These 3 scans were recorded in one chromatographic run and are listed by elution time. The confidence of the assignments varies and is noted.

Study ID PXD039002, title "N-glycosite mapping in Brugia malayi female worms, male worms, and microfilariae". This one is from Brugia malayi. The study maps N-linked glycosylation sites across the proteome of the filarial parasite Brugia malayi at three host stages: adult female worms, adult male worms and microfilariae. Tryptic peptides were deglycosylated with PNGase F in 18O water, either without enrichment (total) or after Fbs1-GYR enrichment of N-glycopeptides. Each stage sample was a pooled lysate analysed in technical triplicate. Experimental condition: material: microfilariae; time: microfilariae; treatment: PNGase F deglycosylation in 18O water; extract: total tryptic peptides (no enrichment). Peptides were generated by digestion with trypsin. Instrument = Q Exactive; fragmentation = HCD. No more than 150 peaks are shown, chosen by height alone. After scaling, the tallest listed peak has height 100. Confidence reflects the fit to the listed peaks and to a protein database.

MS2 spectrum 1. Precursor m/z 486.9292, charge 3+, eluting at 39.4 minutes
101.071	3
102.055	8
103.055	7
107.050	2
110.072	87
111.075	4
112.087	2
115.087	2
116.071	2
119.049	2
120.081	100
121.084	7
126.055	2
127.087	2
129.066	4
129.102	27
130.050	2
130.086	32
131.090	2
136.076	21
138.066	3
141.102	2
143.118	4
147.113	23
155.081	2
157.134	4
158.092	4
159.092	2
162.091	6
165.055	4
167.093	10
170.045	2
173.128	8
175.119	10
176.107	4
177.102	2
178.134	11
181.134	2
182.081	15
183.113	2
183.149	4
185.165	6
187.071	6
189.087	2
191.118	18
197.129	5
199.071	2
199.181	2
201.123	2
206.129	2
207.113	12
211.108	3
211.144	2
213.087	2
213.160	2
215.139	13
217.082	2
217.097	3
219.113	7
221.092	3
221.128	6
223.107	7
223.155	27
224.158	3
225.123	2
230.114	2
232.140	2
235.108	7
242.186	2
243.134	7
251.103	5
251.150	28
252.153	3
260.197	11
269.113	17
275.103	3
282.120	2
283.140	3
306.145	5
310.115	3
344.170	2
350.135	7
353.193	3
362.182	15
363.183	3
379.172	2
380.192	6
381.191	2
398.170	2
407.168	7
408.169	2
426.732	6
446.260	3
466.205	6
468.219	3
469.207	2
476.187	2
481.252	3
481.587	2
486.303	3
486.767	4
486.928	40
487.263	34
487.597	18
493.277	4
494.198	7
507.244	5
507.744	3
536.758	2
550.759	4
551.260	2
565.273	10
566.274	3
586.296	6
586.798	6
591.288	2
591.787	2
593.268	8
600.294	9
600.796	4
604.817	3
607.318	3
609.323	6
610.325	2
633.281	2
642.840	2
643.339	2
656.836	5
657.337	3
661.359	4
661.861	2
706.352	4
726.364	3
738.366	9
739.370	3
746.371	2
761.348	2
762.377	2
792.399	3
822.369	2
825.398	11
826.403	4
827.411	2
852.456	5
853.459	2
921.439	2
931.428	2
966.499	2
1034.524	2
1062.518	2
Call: HLEINPDH(+57.02)SVIK 0.70
Neutral mass: 1457.766 Da
What each peak is: 102.055 imm. E, 110.072 imm. H, 111.075 imm. H isotope, 129.102 y(1)-H2O, 130.086 y(1)-NH3, 131.090 y(1)-NH3 isotope, 147.113 y(1), 215.139 y(4)-NH3 2+, 223.155 a(2), 224.158 a(2) isotope, 242.186 y(2)-H2O, 251.150 b(2), 252.153 b(2) isotope, 260.197 y(2), 362.182 b(3)-H2O, 363.183 b(3)-H2O isotope, 380.192 b(3), 381.191 internal-H(+57.02)SV, 407.168 internal-PDH(+57.02), 408.169 internal-PDH(+57.02) isotope, 426.732 y(7) 2+, 481.252 precursor-NH3 3+, 481.587 precursor-NH3 3+ isotope, 486.928 precursor 3+, 487.263 precursor 3+ isotope, 487.597 precursor 3+ 2nd isotope, 493.277 b(4), 494.198 internal-PDH(+57.02)S, 507.244 b(8) 2+, 507.744 b(8) 2+ isotope, 550.759 b(9) 2+, 551.260 b(9) 2+ isotope, 591.288 b(10)-H2O 2+, 591.787 b(10)-H2O 2+ isotope, 593.268 internal-PDH(+57.02)SV, 600.294 b(10) 2+, 600.796 b(10) 2+ isotope, 604.817 y(10) 2+, 607.318 b(5), 656.836 b(11) 2+, 657.337 b(11) 2+ isotope, 661.359 y(11) 2+, 661.861 y(11) 2+ isotope, 706.352 internal-PDH(+57.02)SVI, 852.456 y(7), 853.459 y(7) isotope, 966.499 y(8)

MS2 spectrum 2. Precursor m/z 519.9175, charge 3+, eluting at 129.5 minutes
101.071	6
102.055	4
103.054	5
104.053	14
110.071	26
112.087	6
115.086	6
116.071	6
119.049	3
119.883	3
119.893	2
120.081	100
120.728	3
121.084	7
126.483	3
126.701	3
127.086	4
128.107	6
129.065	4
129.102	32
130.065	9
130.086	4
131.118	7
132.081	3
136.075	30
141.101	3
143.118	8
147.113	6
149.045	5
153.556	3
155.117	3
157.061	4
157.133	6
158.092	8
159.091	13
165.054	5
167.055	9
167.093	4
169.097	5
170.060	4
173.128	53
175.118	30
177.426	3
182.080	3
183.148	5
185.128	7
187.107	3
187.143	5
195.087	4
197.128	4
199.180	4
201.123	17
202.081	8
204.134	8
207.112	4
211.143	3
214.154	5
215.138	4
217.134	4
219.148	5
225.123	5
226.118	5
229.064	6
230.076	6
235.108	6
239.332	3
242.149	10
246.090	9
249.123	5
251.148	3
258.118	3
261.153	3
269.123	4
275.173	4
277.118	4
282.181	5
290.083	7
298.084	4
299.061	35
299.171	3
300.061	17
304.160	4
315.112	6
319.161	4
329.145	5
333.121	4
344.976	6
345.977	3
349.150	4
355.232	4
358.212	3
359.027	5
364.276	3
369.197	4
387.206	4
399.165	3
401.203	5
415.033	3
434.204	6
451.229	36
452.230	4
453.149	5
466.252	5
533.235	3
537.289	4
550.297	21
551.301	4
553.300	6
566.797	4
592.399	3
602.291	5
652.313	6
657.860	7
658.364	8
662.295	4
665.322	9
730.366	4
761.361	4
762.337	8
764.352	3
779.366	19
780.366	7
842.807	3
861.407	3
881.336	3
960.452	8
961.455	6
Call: SIMNSFVNDVFER 0.99
Error: +0.9 ppm
Bonds covered: 8 of 12
Neutral mass: 1556.731 Da
Order not fixed by the main ion series: S1-I2, M3-S5, F6-V7
What each peak is: 102.055 imm. E, 104.053 imm. M, 112.087 imm. R-NH3, 120.081 imm. F, 121.084 imm. F isotope, 158.092 y(1)-NH3, 173.128 a(2), 175.118 y(1), 201.123 b(2), 226.118 y(3) 2+, 304.160 y(2), 315.112 internal-MNS-H2O, 329.145 internal-VND, 333.121 internal-MNS, 349.150 internal-NSF, 434.204 y(3)-NH3, 451.229 y(3), 452.230 y(3) isotope, 533.235 b(5), 550.297 y(4), 551.301 y(4) isotope, 662.295 b(6)-H2O, 665.322 y(5), 761.361 b(7)-H2O, 779.366 b(7), 780.366 b(7) isotope, 861.407 y(7)-NH3

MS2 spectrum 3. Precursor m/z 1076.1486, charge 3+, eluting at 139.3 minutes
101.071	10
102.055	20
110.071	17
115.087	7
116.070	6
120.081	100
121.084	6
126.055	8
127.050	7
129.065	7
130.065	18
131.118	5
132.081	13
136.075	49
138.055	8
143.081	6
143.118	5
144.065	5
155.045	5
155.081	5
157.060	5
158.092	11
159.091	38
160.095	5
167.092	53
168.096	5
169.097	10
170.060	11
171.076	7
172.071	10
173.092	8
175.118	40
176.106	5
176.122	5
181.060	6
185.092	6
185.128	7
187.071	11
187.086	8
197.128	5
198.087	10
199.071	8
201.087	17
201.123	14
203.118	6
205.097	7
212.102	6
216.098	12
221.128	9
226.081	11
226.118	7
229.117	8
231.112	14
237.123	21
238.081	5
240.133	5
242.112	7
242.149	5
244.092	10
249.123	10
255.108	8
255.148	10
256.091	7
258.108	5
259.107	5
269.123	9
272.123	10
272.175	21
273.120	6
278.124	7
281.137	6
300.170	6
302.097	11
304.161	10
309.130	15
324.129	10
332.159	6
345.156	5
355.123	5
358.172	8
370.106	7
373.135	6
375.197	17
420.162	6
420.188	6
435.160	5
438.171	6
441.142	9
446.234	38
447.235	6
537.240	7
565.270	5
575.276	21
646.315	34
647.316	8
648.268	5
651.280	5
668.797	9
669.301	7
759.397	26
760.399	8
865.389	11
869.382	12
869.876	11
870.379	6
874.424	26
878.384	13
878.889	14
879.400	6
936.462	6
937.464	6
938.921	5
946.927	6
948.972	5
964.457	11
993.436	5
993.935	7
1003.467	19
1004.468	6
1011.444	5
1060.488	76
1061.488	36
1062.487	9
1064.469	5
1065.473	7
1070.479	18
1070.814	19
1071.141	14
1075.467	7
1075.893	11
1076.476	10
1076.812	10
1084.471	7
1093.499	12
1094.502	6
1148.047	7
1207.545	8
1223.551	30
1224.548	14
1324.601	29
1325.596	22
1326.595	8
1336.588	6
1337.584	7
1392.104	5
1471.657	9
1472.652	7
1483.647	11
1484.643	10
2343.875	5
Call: WLQEH(+57.02)NVENEFGNTFTYGEDIAEAAER 0.70; WLQE(+57.02)HNVENEFGNTFTYGEDIAEAAER 0.05
Positional isomers that this scan does not fully resolve.
Neutral mass: 3225.424 Da
What each peak is (best match): 101.071 imm. Q, 102.055 imm. E, 110.071 imm. H, 115.087 internal-AA-CO, 120.081 imm. F, 121.084 imm. F isotope, 136.075 imm. Y, 143.081 internal-AA, 158.092 y(1)-NH3, 159.091 imm. W, 160.095 imm. W isotope, 172.071 internal-GN, 173.092 internal-AE-CO, 175.118 y(1), 176.122 y(1) isotope, 185.128 internal-IA, 187.071 internal-GE, 198.087 internal-NT-H2O, 201.087 internal-AE, 201.123 internal-VE-CO, 205.097 internal-FG, 216.098 internal-NT, 221.128 internal-TF-CO, 226.081 internal-EN-H2O, 229.117 internal-VE, 231.112 internal-TF-H2O, 242.149 internal-LQ, 244.092 internal-EN, 249.123 internal-TF, 255.108 internal-GNT-H2O, 258.108 internal-QE, 272.123 internal-AEA, 272.175 a(2), 273.120 internal-GNT, 281.137 internal-H(+57.02)N-CO, 300.170 b(2), 302.097 internal-GED, 304.161 y(2), 309.130 internal-H(+57.02)N, 324.129 internal-EH(+57.02), 355.123 internal-ENE-H2O, 358.172 y(3)-NH3, 373.135 internal-ENE, 375.197 y(3), 420.162 internal-EH(+57.02)N-H2O, 420.188 internal-FGNT, 438.171 internal-EH(+57.02)N, 446.234 y(4), 447.235 y(4) isotope, 537.240 internal-EH(+57.02)NV, 565.270 internal-LQEH(+57.02), 575.276 y(5), 646.315 y(6), 647.316 y(6) isotope, 668.797 b(10) 2+, 669.301 b(10) 2+ isotope, 759.397 y(7), 760.399 y(7) isotope, 865.389 b(6), 869.382 b(14)-H2O 2+, 869.876 b(14)-H2O 2+ isotope, 870.379 b(14)-H2O 2+ 2nd isotope, 874.424 y(8), 878.384 b(14) 2+, 878.889 b(14) 2+ isotope, 936.462 a(7), 937.464 a(7) isotope, 964.457 b(7), 993.436 b(16)-H2O 2+, 993.935 b(16)-NH3 2+, 1003.467 y(9), 1004.468 y(9) isotope, 1060.488 y(10), 1061.488 y(10) isotope, 1062.487 y(10) 2nd isotope, 1070.479 precursor-NH3 3+, 1070.814 precursor-NH3 3+ isotope, 1071.141 precursor-NH3 3+ 2nd isotope, 1093.499 b(8), 1094.502 b(8) isotope, 1207.545 b(9), 1223.551 y(11), 1224.548 y(11) isotope, 1324.601 y(12), 1325.596 y(12) isotope, 1326.595 y(12) 2nd isotope, 1336.588 b(10), 1337.584 b(10) isotope, 1471.657 y(13), 1472.652 y(13) isotope, 1483.647 b(11), 1484.643 b(11) isotope